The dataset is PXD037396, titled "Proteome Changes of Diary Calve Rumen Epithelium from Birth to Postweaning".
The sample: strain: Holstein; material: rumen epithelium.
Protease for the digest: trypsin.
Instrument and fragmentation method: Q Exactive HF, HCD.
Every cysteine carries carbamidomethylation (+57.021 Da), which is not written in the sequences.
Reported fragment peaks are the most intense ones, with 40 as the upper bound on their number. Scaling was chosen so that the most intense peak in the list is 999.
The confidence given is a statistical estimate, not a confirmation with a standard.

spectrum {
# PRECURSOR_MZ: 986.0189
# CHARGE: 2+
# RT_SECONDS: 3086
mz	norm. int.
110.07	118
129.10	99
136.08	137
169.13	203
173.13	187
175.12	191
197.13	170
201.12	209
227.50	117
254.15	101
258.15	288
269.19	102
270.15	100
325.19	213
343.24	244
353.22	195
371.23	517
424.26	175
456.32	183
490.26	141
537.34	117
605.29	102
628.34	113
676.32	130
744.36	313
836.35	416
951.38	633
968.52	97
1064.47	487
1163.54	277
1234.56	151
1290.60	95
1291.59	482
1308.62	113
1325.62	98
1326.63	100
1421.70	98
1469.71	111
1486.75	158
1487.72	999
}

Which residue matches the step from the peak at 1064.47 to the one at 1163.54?
Gap of 99.07 observed, consistent with residue mass 99.07 for valine (V).

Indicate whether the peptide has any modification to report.
Yes, it has deamidation on N12.

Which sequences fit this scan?
ISLGLPVGAVIN[Deamidated]CADNTGAK, probability 98%

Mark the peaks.
1487.72 y15
951.38 y9
371.23 b4
1064.47 y10
1291.59 y13
836.35 y8
744.36 y15²⁺
258.15 y3-NH3
1163.54 y11
343.24 a4
325.19 internal-PVGA
201.12 b2
169.13 internal-PV-CO
353.22 b4-H2O
173.13 a2
197.13 internal-PV
1234.56 y12
490.26 y5
537.34 internal-PVGAVI
1469.71 y15-H2O
605.29 y6
254.15 internal-PVG
129.10 y1-H2O

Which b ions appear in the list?
b2 and b4.